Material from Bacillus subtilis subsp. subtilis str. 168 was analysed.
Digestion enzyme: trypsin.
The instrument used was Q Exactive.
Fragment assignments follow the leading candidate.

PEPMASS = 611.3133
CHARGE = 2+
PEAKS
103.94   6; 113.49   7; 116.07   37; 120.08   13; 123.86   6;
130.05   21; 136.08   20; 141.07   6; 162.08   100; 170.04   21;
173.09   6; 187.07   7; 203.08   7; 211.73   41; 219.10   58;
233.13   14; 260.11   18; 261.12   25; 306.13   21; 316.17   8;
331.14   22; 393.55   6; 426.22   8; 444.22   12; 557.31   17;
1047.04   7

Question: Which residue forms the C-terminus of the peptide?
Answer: Residue: glutamate (E).

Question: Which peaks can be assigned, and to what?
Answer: Imm-Y 136.08; y1 162.08; internal MA 203.08; y2 219.10; internal PY-28 233.13; b2 260.11; internal PY 261.12; y3 306.13; internal MAL 316.17; b3 331.14; b4-18 426.22; b4 444.22; b5 557.31

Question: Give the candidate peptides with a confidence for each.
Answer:
#1 QMALLPYVSGE[+14.0157] [90%]